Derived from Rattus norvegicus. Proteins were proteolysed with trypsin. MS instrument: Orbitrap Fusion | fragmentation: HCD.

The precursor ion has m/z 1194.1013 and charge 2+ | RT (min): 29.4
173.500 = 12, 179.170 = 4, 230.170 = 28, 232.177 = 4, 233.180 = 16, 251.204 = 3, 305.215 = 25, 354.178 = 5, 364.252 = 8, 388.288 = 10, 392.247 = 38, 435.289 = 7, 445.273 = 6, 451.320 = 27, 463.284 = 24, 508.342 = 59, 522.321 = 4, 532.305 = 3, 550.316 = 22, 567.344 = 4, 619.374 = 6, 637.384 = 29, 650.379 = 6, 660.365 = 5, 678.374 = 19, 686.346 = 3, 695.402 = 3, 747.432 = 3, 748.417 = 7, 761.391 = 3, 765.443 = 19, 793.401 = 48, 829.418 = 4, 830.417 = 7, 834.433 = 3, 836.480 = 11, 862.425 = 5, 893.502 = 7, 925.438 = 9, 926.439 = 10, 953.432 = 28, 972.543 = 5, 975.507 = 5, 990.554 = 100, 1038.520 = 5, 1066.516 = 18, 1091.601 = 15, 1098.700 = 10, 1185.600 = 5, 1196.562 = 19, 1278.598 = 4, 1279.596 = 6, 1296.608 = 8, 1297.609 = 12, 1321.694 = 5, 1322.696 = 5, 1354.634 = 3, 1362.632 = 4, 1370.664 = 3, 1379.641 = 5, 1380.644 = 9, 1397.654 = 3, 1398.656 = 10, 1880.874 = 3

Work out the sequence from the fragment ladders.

Precursor: m/z 1194.1013; charge: 2+; neutral mass: 2386.188 Da.

y series (read from the C-terminus; start 19.018, water plus a proton):
y1 451.320: +432.302 = K(+304.21)
y2 508.342: +57.022 = G
y3 637.384: +129.042 = E
y4 765.443: +128.059 = Q
y5 836.480: +71.037 = A
y6 893.502: +57.022 = G
y7 990.554: +97.052 = P
y8 1091.601: +101.047 = T
y10 1321.694: +230.093 = perhaps E + T, or M + V (order unknown)
Subtracting the last y ion from MH+: 1065.50 = a gap of unknown composition

The b series is read from the N-terminus and starts from a proton (1.007):
b1 392.247: +391.240 = S with the terminal +304.21
b2 463.284: +71.037 = A
b3 550.316: +87.032 = S
b4 678.374: +128.058 = Q
b5 793.401: +115.027 = D
b6 953.432: +160.031 = C(+57.02)
b7 1066.516: +113.084 = L/I
b9 1296.608: +230.092 = perhaps E + T, or M + V (order unknown)
b10 1397.654: +101.046 = T

That gives (tmtpro)-SASQDC(cam)L(230.092 Da)TPGAQEGK(tmtpro); these steps do not settle the rest. Read L as L or I.

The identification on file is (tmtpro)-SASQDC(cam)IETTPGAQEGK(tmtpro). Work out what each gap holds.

- ET: calculated 230.090, observed 230.092
Its calculated mass is 2386.193 Da, and the precursor gives 2386.188.

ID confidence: 0.99
Fragment ions: 305.22 tag ion, 354.18 int(PGAQ), 364.25 a1, 392.25 b1, 435.29 a2, 445.27 b2-H2O, 451.32 y1, 463.28 b2, 508.34 y2, 522.32 a3, 532.31 b3-H2O, 550.32 b3, 619.37 y3-H2O, 637.38 y3, 650.38 a4, 660.37 b4-H2O, 678.37 b4, 747.43 y4-H2O, 748.42 y4-NH3, 765.44 y4, 793.40 b5, 836.48 y5, 893.50 y6, 925.44 a6, 926.44 a6 iso1, 953.43 b6, 972.54 y7-H2O, 990.55 y7, 1038.52 a7, 1066.52 b7, 1091.60 y8, 1185.60 parent-NH3++, 1278.60 b9-H2O, 1296.61 b9, 1297.61 b9 iso1, 1321.69 y10, 1322.70 y10 iso1, 1379.64 b10-H2O, 1397.65 b10